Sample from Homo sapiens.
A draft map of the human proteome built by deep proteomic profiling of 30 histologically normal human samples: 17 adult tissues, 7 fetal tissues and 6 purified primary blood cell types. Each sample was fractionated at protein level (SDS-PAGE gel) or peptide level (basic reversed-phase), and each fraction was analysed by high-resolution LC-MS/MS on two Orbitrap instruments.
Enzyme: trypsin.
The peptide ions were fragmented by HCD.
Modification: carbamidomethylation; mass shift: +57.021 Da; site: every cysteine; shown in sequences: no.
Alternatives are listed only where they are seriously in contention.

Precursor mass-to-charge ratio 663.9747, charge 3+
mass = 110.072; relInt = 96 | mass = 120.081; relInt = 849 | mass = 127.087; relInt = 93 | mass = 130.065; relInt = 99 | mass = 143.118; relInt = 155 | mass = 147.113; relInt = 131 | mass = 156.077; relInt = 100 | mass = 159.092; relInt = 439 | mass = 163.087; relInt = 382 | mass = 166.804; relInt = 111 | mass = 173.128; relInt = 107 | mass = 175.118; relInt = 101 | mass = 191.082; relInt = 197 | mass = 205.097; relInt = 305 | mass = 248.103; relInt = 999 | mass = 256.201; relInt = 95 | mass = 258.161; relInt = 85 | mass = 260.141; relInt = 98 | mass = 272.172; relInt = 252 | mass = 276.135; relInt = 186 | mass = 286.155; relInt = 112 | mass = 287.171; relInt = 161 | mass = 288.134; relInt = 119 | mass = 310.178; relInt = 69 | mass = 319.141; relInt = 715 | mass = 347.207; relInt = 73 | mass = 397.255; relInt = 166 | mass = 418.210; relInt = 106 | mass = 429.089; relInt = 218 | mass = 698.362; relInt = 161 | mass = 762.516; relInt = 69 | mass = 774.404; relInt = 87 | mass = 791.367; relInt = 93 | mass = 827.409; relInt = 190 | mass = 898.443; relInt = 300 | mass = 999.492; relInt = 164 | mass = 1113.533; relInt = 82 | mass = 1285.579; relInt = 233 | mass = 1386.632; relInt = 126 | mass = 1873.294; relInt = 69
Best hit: (carb)-FGAVWTGDNTAEWDHLK - high
PTMs: carbamylation on the N-terminus | Theoretical neutral mass: 1988.9017 Da | From protein: Neutral alpha-glucosidase AB (GANAB, Q14697) | Position in protein: 611-627 | Protein's organism: Homo sapiens | Measured neutral mass: 1988.902 Da
Ions assigned:
mass = 110.072; relInt = 96; assignment = imm. H | mass = 120.081; relInt = 849; assignment = imm. F | mass = 127.087; relInt = 93; assignment = unknown | mass = 130.065; relInt = 99; assignment = unknown | mass = 143.118; relInt = 155; assignment = unknown | mass = 147.113; relInt = 131; assignment = y1 | mass = 156.077; relInt = 100; assignment = unknown | mass = 159.092; relInt = 439; assignment = imm. W | mass = 163.087; relInt = 382; assignment = a1 | mass = 166.804; relInt = 111; assignment = unknown | mass = 173.128; relInt = 107; assignment = unknown | mass = 175.118; relInt = 101; assignment = unknown | mass = 191.082; relInt = 197; assignment = b1 | mass = 205.097; relInt = 305; assignment = unknown | mass = 248.103; relInt = 999; assignment = b2 | mass = 256.201; relInt = 95; assignment = unknown | mass = 258.161; relInt = 85; assignment = internal VW-CO | mass = 260.141; relInt = 98; assignment = internal WT-CO | mass = 272.172; relInt = 252; assignment = unknown | mass = 276.135; relInt = 186; assignment = unknown | mass = 286.155; relInt = 112; assignment = internal VW | mass = 287.171; relInt = 161; assignment = unknown | mass = 288.134; relInt = 119; assignment = internal WT | mass = 310.178; relInt = 69; assignment = unknown | mass = 319.141; relInt = 715; assignment = b3 | mass = 347.207; relInt = 73; assignment = unknown | mass = 397.255; relInt = 166; assignment = y3 | mass = 418.210; relInt = 106; assignment = b4 | mass = 429.089; relInt = 218; assignment = unknown | mass = 698.362; relInt = 161; assignment = y5 | mass = 762.516; relInt = 69; assignment = unknown | mass = 774.404; relInt = 87; assignment = unknown | mass = 791.367; relInt = 93; assignment = unknown | mass = 827.409; relInt = 190; assignment = y6 | mass = 898.443; relInt = 300; assignment = y7 | mass = 999.492; relInt = 164; assignment = y8 | mass = 1113.533; relInt = 82; assignment = y9 | mass = 1285.579; relInt = 233; assignment = y11 | mass = 1386.632; relInt = 126; assignment = y12 | mass = 1873.294; relInt = 69; assignment = unknown